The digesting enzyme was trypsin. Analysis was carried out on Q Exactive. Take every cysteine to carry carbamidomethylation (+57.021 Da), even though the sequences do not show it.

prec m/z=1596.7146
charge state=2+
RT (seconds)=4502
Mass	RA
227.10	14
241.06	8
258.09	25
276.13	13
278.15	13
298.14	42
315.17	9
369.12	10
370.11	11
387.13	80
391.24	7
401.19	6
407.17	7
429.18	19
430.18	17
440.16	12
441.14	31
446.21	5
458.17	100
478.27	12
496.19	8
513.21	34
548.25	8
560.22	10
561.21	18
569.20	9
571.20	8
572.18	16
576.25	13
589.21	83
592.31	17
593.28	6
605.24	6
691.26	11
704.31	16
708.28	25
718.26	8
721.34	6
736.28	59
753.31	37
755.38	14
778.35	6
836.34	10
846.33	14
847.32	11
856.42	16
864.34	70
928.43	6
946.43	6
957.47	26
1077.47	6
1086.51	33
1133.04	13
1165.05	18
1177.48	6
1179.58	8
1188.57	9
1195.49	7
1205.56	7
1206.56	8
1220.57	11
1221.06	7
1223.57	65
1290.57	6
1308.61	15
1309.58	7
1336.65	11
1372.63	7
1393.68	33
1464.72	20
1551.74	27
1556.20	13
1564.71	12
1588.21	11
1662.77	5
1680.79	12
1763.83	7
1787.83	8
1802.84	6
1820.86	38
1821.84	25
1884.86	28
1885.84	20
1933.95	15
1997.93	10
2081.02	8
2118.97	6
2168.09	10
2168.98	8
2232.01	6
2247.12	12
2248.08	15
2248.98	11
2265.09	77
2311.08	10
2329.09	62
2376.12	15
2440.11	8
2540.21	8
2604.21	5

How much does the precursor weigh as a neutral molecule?
Multiplying (m/z − 1.00728) by 2 gives a neutral mass of 3191.415 Da.

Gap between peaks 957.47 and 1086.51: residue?
Taking the difference yields 129.04, in agreement with glutamate (E), residue mass 129.04.

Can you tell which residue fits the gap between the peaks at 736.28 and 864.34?
gap=128.06; residue=glutamine (Q); residue mass=128.06

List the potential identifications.
CPEAMFQPSFLGM[Oxidation]ESAGIHETTYNSIMK
Est. probability: 99%
Competing matches: -

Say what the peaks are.
internal PE: 227.10
b2: 258.09
internal FQ: 276.13
y2: 278.15
internal PEA: 298.14
internal NSI: 315.17
b3-H2O: 369.12
b3: 387.13
y3: 391.24
internal MFQ: 407.17
internal PEAM: 429.18
a4: 430.18
b4-H2O: 440.16
internal NSIM: 446.21
b4: 458.17
y4: 478.27
b5-H2O: 571.20
internal PEAMF: 576.25
b5: 589.21
y5: 592.31
internal PEAMFQ: 704.31
a6: 708.28
b6-H2O: 718.26
b6: 736.28
a7: 836.34
b7-H2O: 846.33
b7-NH3: 847.32
y7: 856.42
b7: 864.34
y8: 957.47
y9: 1086.51
y21-CH4SO^2: 1133.04
y21^2: 1165.05
b10-H2O: 1177.48
b10: 1195.49
y10-H2O: 1205.56
y10-H2O M+1: 1206.56
y10: 1223.57
b11-H2O: 1290.57
y11: 1336.65
y12: 1393.68
y13: 1464.72
y14: 1551.74
prec-CH4SO^2: 1564.71
y15-H2O: 1662.77
y15: 1680.79
y16-CH4SO: 1763.83
y17: 1884.86
y18: 1997.93
y21-CH4SO: 2265.09
y21-H2O: 2311.08
y21: 2329.09
y22-NH3: 2440.11
y23-CH4SO: 2540.21
y23: 2604.21

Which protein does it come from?
Uncharacterized protein (DPMN_090898, A0A9D4L125), residues 270 to 297 (not unique: other genes encoding it, 4).

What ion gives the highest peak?
At m/z 458.17: b4, corresponding to the first 4 residues (CPEA), charge 1+.

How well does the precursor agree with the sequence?
By calculation the m/z is 1596.7109, which means an error of +2.3 ppm.